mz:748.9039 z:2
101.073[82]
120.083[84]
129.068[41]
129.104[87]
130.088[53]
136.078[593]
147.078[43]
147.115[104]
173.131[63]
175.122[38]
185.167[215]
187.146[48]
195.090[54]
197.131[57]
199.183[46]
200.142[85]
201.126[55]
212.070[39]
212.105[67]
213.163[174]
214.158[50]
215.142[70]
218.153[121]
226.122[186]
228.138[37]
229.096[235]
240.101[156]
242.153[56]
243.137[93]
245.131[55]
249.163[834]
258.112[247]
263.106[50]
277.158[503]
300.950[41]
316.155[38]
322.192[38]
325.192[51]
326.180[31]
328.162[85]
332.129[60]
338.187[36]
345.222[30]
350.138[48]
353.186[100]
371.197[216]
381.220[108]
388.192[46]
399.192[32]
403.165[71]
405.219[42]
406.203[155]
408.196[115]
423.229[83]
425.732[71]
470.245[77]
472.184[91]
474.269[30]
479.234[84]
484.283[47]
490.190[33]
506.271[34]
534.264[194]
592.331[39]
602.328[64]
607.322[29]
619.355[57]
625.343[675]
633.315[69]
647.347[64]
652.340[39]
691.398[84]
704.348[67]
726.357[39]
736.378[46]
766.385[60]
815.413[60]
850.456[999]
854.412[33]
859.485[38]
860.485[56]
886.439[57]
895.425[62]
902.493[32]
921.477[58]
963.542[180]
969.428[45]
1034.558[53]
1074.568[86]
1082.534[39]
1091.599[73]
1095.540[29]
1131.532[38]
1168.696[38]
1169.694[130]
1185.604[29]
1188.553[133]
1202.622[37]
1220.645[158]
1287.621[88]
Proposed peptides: {"YLEQLPQPFYAK": "99%"}
Modified residues: none; Formula: C73H105N15O19; Theoretical neutral mass: 1495.7711 Da; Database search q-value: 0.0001; Order not fixed by the main ion series: Y1-L2, P6-Q7, P8-F9
Identified fragments: 850.456: y7+, 249.163: a2+, 625.343: y5+, 136.078: Imm-Y, 277.158: b2+, 258.112: internal EQ, 371.197: internal LEQ, 534.264: b4+, 226.122: internal PQ, 963.542: y8+, 1220.645: y10+, 240.101: internal EQ-H2O, 406.203: b3+, 218.153: y2+, 408.196: internal PFY, 381.220: y3+, 147.115: y1+, 353.186: internal LEQ-H2O, 243.137: internal LE, 129.104: y1-H2O+, 1074.568: y9-NH3+, 200.142: y2-H2O+, 120.083: Imm-F, 479.234: internal PFYA, 101.073: Imm-Q, 470.245: internal PQPF, 1091.599: y9+, 425.732: y7++, 215.142: internal LE-CO, 633.315: internal PQPFY, 704.348: internal PQPFYA, 647.347: b5+, 619.355: a5+, 242.153: internal QL, 201.126: y2-NH3+, 245.131: internal PF, 130.088: y1-NH3+, 214.158: internal QL-CO, 484.283: internal LEQL, 736.378: y6-NH3+, 388.192: b3-H2O+, 506.271: a4+

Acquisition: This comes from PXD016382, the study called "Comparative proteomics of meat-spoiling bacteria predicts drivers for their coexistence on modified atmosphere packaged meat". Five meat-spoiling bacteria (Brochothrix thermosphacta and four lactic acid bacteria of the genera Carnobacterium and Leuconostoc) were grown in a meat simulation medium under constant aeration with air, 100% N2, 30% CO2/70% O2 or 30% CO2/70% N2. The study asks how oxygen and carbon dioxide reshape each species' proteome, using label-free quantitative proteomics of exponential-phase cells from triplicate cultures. Sample details: material: bacterial cells; medium: meat simulation medium; time: exponential growth phase. The enzyme used for digestion was trypsin. The measurements used Q Exactive HF-X as the mass spectrometer and HCD for fragmentation.